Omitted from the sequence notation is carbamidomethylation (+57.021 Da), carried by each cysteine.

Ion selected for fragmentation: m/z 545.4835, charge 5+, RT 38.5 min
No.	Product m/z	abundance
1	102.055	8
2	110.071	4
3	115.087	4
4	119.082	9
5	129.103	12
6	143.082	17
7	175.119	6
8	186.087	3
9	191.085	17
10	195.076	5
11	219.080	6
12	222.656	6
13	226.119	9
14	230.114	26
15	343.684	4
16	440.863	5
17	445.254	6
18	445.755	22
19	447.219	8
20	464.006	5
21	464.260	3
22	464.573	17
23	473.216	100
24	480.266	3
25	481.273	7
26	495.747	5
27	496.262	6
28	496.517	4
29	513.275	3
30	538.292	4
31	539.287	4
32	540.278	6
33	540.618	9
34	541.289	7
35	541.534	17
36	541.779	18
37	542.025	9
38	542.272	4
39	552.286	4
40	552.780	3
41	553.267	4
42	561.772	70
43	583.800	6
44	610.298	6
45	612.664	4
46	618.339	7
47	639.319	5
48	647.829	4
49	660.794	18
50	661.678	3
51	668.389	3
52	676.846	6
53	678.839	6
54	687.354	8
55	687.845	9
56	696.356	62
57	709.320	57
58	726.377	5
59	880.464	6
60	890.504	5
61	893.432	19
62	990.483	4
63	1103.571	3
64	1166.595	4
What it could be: {"TQPGKEHVMNPLPQATNPDHKAANK": "90%"}
Mods: none; Monoisotopic mass: 2722.3609 Da; Bonds covered: 8 of 24; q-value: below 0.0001; Neutral mass: 2722.381 Da; Residues the ladder does not order: T1-Q2, P3-N10, A15-N17, P18-D19, H20-K25
Matched peaks: b10^2 561.772 | y13^2 696.356 | b2 230.114 | y13^3 464.573 | y1-H2O 129.103 | y13-NH3^2 687.845 | Imm-E 102.055 | y13-H2O^2 687.354 | y8 880.464 | b11^2 610.298 | y11^2 583.800 | b9-H2O^2 495.747 | y12-NH3^2 639.319 | b9-H2O 990.483 | Imm-H 110.071 | y11 1166.595 | y12^2 647.829 | y6 668.389

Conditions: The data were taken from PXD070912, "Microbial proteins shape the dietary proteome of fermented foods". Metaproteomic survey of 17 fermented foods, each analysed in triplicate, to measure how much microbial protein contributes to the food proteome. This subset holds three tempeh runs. Experimental condition: material: tempeh; extract: SDS lysate, S-Trap tryptic peptides. Enzymatic digestion was performed using trypsin. How were the spectra acquired? On Orbitrap Exploris 480, using HCD.